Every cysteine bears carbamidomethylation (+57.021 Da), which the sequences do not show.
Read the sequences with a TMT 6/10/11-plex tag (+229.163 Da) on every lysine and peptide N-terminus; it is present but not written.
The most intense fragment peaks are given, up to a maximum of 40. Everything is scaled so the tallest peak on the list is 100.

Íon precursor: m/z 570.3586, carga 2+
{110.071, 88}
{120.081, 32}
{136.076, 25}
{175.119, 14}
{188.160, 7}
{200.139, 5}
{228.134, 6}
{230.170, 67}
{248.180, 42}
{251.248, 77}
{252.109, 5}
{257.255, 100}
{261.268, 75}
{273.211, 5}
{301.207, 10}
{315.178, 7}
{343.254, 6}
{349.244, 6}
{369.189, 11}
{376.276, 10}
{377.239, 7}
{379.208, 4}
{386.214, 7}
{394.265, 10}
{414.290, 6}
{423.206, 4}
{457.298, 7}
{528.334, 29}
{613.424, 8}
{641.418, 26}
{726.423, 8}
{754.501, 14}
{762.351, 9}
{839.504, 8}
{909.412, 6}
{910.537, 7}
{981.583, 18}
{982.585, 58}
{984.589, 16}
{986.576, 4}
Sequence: AINILPNR
Probability correct: 0.99
Mods: only the fixed ones | Molecular formula: C48[13C]4H91N14[15N]O13 | Calculated monoisotopic mass: 1138.7025 Da | Precursor mass error: +0.1 ppm | Bonds covered: 6 of 7 | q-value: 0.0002 | Taxon: Mytilus galloprovincialis | Neutral mass: 1138.703 Da
Ions assigned: 175.119: y1+ | 230.170: whole tag | 273.211: a1+ | 301.207: b1+ | 369.189: y3-NH3+ | 386.214: y3+ | 414.290: b2+ | 528.334: b3+ | 613.424: a4+ | 641.418: b4+ | 726.423: y6+ | 754.501: b5+ | 839.504: y7+

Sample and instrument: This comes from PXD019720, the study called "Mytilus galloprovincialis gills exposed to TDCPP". Sample organism: Mytilus galloprovincialis. The sample: run type: fraction series; material: gills; mixed conditions: control, solvent control (acetone) and TDCPP 10 µg/L at 7 and 28 days; extract: high pH reversed-phase peptide fraction; fraction: fraction 7. The enzyme used for digestion was trypsin. Measurements were performed with LTQ Orbitrap Elite as the instrument.